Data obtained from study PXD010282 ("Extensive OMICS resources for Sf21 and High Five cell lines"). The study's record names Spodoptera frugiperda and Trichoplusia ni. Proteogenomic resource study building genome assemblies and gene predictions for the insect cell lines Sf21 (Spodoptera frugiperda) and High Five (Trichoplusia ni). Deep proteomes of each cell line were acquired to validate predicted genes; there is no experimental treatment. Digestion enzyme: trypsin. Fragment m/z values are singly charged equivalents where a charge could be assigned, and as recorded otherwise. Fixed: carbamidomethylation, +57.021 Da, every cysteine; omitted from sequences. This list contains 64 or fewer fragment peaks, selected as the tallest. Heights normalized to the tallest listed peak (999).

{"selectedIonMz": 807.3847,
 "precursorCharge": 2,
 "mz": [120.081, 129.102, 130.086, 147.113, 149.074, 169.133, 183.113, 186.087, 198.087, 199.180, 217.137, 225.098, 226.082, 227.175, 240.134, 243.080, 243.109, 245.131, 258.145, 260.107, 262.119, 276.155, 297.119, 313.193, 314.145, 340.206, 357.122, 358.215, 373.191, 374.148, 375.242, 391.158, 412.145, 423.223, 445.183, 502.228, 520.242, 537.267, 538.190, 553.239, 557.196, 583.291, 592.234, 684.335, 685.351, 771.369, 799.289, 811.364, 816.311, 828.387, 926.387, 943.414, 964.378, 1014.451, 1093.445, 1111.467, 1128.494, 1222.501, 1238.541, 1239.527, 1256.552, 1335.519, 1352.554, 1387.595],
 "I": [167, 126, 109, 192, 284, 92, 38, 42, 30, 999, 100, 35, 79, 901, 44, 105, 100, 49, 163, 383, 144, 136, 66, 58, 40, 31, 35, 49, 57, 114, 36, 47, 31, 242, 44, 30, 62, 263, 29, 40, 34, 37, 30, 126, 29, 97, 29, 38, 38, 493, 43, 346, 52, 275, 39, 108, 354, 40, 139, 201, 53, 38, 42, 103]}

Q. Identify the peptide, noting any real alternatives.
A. LLMQNADGSFNFEK
Assignment confidence: confident, 99%

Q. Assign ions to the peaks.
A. 147.113 (y1); 276.155 (y2); 423.223 (y3); 537.267 (y4); 684.335 (y5); 771.369 (y6); 828.387 (y7); 943.414 (y8); 1014.451 (y9); 1128.494 (y10); 1256.552 (y11); 1387.595 (y12); 227.175 (b2); 358.215 (b3); 129.102 (y1-H2O); 130.086 (y1-NH3); 258.145 (y2-H2O); 520.242 (y4-NH3); 811.364 (y7-NH3); 926.387 (y8-NH3); 1111.467 (y10-NH3); 1238.541 (y11-H2O); 1239.527 (y11-NH3); 340.206 (b3-H2O); 583.291 (b5-NH3); 199.180 (a2); 186.087 (NA internal); 217.137 (LM-CO internal); 243.109 (QN internal); 245.131 (LM internal); 260.107 (MQ internal); 262.119 (FN internal); 314.145 (QNA internal); 373.191 (LMQ internal); 374.148 (MQN internal); 391.158 (NFE internal); 445.183 (MQNA internal); 120.081 (F immonium)

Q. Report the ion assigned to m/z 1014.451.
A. mz=1014.451; ion=y9; description=the last 9 residues (ADGSFNFEK), charge 1+

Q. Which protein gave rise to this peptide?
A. Dipeptidyl peptidase 3 (LOC118282455, A0A9R0E2C0, Spodoptera frugiperda), residues 504 to 517; number of other genes with the same peptide: 2.

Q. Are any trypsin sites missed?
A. No, none.

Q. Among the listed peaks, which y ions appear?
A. y1, y2, y3, y4, y5, y6, y7, y8, y9, y10, y11 and y12.